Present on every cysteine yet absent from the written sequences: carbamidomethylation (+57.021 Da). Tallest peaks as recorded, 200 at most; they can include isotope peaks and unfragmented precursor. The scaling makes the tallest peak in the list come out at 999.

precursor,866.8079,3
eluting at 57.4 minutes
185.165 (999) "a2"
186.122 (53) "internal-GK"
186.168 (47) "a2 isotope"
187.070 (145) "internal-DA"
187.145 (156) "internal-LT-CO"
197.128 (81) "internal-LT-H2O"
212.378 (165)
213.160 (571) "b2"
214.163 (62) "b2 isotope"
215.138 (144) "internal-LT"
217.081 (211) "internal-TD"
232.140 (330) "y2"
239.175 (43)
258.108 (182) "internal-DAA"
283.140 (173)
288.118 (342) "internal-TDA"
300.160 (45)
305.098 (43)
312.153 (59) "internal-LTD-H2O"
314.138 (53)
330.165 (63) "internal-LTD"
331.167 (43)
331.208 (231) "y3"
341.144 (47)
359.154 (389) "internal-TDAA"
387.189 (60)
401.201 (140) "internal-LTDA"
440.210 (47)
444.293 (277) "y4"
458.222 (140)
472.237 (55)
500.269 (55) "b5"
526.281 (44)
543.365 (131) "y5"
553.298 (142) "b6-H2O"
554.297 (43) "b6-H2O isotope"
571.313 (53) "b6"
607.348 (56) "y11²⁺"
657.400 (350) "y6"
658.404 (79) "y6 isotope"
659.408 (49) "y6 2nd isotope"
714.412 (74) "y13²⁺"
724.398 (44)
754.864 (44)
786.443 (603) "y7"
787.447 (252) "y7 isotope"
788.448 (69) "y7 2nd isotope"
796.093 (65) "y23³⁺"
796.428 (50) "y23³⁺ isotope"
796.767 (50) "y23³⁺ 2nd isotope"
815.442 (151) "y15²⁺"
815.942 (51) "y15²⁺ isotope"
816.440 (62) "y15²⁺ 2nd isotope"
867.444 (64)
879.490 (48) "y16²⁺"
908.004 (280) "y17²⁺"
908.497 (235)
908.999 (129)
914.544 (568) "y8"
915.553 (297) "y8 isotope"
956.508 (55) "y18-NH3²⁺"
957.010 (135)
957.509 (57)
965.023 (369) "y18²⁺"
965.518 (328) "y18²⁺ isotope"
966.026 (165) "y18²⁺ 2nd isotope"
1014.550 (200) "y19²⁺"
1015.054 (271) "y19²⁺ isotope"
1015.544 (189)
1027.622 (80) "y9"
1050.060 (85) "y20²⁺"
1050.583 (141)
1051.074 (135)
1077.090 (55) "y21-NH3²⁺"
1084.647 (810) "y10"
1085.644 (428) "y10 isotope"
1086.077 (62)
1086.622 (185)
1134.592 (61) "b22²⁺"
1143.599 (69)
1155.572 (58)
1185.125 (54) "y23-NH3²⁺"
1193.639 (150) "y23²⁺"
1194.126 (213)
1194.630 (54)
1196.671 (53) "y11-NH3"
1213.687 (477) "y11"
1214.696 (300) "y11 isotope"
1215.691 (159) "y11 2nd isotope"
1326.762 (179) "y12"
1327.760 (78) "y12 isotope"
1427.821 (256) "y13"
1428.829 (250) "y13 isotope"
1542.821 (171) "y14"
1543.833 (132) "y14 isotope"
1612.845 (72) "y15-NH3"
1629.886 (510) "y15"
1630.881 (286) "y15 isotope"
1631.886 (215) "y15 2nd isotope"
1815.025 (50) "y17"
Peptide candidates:
- VLTDAAVNGKSDTLEGLKENVIVGR, 99%
Modifications: none
Chemical formula: C111H192N32O39
Monoisotopic mass: 2597.4024 Da
Precursor error: -0.2 ppm
Matched intensity: 84%
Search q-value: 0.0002
Protein match: DNA-directed RNA polymerase subunit beta' (rpoC, N0BDJ5)
Residues the ladder does not order: V1-L2, T3-A5, G24-R25

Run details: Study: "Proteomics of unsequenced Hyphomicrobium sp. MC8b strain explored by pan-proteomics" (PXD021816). In terms of species, the sample is from Hyphomicrobium sp. MC8b. Conditions of this sample: strain: MC8b; material: cells; medium: mineral minimal medium; time: exponential phase; genome: PRJEB40967. Protease for the digest: trypsin. The measurements were made on Q Exactive HF.